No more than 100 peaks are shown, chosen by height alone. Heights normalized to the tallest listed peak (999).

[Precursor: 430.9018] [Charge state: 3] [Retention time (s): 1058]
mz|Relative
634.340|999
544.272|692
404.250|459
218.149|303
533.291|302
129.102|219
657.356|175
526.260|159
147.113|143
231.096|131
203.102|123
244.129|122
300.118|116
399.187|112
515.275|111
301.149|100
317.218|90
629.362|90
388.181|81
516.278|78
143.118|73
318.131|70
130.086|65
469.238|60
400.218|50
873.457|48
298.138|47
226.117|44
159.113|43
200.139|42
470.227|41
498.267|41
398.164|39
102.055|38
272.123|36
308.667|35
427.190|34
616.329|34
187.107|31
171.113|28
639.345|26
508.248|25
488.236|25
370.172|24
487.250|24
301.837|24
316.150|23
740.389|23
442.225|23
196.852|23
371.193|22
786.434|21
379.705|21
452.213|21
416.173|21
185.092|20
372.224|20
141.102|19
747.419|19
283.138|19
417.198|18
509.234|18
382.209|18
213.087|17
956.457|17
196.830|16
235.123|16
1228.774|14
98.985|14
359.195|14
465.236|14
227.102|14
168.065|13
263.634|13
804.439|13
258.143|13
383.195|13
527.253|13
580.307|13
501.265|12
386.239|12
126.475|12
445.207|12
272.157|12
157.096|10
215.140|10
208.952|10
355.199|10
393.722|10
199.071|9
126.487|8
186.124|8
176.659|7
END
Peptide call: KDGVSGITESVAK (99%)
Modifications: none
Formula: C54H95N15O21
Precursor mass error: +0.7 ppm
Explained intensity: 86%
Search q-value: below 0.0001
Species: Sordaria macrospora
Observed mass: 1289.684 Da
Residues whose order the peaks leave open: K1-D2
Fragment matches:
| m/z | ion |
|---|---|
| 102.055 | immonium E |
| 129.102 | y1-H2O |
| 130.086 | y1-NH3 |
| 143.118 | GI-CO internal |
| 147.113 | y1 |
| 157.096 | GV internal |
| 159.113 | y3²⁺ |
| 171.113 | GI internal |
| 187.107 | VS internal |
| 200.139 | y2-H2O |
| 203.102 | TE-CO internal |
| 213.087 | TE-H2O internal |
| 215.140 | IT internal |
| 218.149 | y2 |
| 226.117 | b2-H2O |
| 227.102 | b2-NH3 |
| 231.096 | TE internal |
| 235.123 | b5-H2O²⁺ |
| 244.129 | b2 |
| 258.143 | y5-H2O²⁺ |
| 263.634 | b6-H2O²⁺ |
| 272.123 | DGV internal |
| 283.138 | b3-H2O |
| 298.138 | ESV-H2O internal |
| 300.118 | TES-H2O internal |
| 301.149 | b3 |
| 308.667 | y6-H2O²⁺ |
| 316.150 | ESV internal |
| 317.218 | y3 |
| 318.131 | TES internal |
| 359.195 | SGIT internal |
| 371.193 | b8-NH3²⁺ |
| 372.224 | a4 |
| 379.705 | b8²⁺ |
| 382.209 | b4-H2O |
| 383.195 | b4-NH3 |
| 386.239 | y4-H2O |
| 393.722 | y8-H2O²⁺ |
| 400.218 | b4 |
| 404.250 | y4 |
| 417.198 | TESV internal |
| 469.238 | b5-H2O |
| 470.227 | b5-NH3 |
| 487.250 | b5 |
| 516.278 | a6 |
| 526.260 | b6-H2O |
| 533.291 | y5 |
| 544.272 | b6 |
| 616.329 | y6-H2O |
| 629.362 | a7 |
| 634.340 | y6 |
| 639.345 | b7-H2O |
| 657.356 | b7 |
| 740.389 | b8-H2O |
| 747.419 | y7 |
| 786.434 | y8-H2O |
| 804.439 | y8 |

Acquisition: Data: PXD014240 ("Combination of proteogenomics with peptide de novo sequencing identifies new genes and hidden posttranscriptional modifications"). Taxon: Sordaria macrospora. The sample: strain: R19027 (wild type); genotype: wild type; genome: PRJNA391581; material: mycelium; time: 7 days; medium: BMM liquid medium; method: trypsin digestion, pH 8. Enzyme: trypsin.